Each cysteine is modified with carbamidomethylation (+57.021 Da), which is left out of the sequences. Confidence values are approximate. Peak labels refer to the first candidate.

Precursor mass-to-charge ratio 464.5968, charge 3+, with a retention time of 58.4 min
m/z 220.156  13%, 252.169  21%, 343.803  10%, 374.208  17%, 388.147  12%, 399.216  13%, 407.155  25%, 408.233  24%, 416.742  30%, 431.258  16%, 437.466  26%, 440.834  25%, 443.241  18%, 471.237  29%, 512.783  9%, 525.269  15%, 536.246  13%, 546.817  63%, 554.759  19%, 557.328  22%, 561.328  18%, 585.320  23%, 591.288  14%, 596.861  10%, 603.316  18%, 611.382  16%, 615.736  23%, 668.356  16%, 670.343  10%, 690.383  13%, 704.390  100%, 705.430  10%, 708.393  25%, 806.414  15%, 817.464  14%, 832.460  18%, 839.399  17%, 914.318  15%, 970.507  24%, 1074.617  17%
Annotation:
591.288 → y5
704.390 → y6
416.742 → y7(2+)
546.817 → y9(2+)
408.233 → y7-NH3(2+)
1074.617 → y9-H2O
Hits: {"AEVFLKLEEVSK": "90%"}
Precursor mass error: -1.6 ppm; Matched intensity: 30%; Backbone bonds with an ion: 4 of 11; Protein: Transcription termination/antitermination protein NusA (nusA, A0A1M5G7I2)

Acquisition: Organism: Flavobacterium johnsoniae. Digest: trypsin. For these measurements the instrument was timsTOF Pro.